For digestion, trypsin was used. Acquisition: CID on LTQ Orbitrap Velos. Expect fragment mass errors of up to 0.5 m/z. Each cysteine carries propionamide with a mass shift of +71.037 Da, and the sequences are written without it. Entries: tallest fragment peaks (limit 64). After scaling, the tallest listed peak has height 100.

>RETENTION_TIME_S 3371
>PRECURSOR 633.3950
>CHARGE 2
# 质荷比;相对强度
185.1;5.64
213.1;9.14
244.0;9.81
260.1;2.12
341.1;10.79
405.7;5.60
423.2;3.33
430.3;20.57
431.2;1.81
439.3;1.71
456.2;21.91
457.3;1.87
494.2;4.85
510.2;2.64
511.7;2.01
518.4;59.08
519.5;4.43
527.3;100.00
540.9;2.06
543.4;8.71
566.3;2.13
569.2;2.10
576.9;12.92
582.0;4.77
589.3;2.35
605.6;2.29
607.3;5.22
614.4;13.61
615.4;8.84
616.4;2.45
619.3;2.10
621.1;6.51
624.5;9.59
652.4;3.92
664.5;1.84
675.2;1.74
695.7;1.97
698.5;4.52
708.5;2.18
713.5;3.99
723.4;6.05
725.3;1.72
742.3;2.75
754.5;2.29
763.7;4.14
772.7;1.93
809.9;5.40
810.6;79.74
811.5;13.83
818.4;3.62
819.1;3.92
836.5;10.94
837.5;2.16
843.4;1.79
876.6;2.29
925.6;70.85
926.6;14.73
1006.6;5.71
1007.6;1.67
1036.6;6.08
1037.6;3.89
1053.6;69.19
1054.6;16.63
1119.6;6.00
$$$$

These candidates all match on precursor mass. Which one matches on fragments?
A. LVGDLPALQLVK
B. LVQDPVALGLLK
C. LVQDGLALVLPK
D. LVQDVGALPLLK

Best fit: B
b and y ions matched to peaks: 5 for A, 19 for B, 12 for C and 12 for D.

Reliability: 99%
Fragment assignments: a2 (185.1), b2 (213.1), y2 (260.1), b3 (341.1), y4 (430.3), y4 M+1 (431.2), b4-NH3 (439.3), b4 (456.2), b4 M+1 (457.3), y10-H2O++ (518.4), y10++ (527.3), y5 (543.4), y11++ (576.9), y6 (614.4), precursor-H2O++ (624.5), b6 (652.4), y7 (713.5), b7 (723.4), y8 (810.6), y8 M+1 (811.5), b8-H2O (818.4), b8 (836.5), b8 M+1 (837.5), b9-NH3 (876.6), y9 (925.6), y9 M+1 (926.6), b10 (1006.6), b10 M+1 (1007.6), y10-NH3 (1036.6), y10-NH3 M+1 (1037.6), y10 (1053.6), y10 M+1 (1054.6), b11 (1119.6)